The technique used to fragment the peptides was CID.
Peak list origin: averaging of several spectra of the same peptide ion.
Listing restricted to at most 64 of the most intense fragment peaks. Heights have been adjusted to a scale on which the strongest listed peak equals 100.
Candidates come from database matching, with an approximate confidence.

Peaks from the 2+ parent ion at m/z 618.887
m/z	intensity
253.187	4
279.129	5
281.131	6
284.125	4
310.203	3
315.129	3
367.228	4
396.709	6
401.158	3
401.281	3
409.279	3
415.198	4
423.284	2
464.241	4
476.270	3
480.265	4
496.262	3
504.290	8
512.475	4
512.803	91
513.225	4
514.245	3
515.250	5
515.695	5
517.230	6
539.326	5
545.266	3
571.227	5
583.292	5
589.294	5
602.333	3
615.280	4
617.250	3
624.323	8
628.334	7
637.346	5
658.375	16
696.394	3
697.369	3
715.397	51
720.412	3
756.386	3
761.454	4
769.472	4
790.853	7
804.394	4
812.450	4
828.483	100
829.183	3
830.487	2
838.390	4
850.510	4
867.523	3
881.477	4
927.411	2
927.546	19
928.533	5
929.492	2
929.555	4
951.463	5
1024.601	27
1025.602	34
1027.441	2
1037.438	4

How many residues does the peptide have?
It has 11 residues.

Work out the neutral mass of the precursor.
1235.759 Da, calculated as (m/z − 1.00728) × 2.

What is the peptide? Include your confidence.
LVPVLGEQLLR
Assignment confidence: near certain

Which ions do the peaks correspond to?
- b3, 310.203
- int. GEQ, 315.129
- int. PVLG, 367.228
- y3, 401.281
- b4, 409.279
- int. PVLGE, 496.262
- y9-NH3++, 504.290
- y9++, 512.803
- int. PVLGEQ, 624.323
- y5, 658.375
- y6, 715.397
- y7, 828.483
- y8, 927.546
- y9, 1024.601
- y9 iso1, 1025.602

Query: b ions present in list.
b3 and b4.

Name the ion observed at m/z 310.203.
m/z 310.203 = b3; the first 3 residues (LVP), charge 1+.